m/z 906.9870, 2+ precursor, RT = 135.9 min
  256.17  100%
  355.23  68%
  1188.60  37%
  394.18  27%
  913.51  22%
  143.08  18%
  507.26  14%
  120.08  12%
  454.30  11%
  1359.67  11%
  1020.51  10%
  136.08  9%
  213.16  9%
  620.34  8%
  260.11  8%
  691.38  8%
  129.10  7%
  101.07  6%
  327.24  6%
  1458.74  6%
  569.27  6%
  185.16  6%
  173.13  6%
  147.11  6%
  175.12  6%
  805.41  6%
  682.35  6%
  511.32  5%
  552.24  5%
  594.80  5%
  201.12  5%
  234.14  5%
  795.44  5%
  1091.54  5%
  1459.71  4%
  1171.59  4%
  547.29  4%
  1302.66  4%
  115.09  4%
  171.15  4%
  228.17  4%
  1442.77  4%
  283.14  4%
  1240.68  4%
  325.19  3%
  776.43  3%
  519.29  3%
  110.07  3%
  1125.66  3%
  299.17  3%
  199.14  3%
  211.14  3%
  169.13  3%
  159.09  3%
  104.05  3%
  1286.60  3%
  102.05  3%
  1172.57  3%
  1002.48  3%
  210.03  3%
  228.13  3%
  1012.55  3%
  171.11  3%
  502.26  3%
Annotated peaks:
ion	m/z
a1	115.09
y1-H2O	129.10
b1	143.08
y1	147.11
int VV-CO	171.15
int IV-CO	185.16
int VV	199.14
int IV	213.16
a2	228.17
y2	234.14
b2	256.17
int NPA	283.14
int NAL	299.17
a3	327.24
b3	355.23
y3	394.18
b4	454.30
y4	507.26
b5	511.32
int PANTNA	569.27
y11 2+	594.80
y5	620.34
y6	691.38
b8-NH3	776.43
y9	1020.51
y10	1091.54
y11-NH3	1171.59
y11	1188.60
y12	1302.66
y13	1359.67
y14	1458.74
ID: [+43.0058]-VIVVGNPANTNALIC[+57.0215]SK, 90%
Mods: carbamylation on the N-terminus and carbamidomethylation on C15; Theoretical neutral mass: 1811.9564 Da; Precursor mass error: +1.7 ppm; Intensity explained: 72%; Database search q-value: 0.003; Observed mass: 1811.959 Da; Residues the ladder does not order: N9-N11

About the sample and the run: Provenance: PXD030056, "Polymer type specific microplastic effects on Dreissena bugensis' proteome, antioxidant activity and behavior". Sample from Dreissena rostriformis bugensis. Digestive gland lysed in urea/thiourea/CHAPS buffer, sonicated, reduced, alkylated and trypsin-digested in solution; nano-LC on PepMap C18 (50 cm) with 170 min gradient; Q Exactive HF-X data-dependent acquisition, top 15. Conditions of this sample: material: digestive gland. Digest: trypsin. The instrument was Q Exactive HF-X.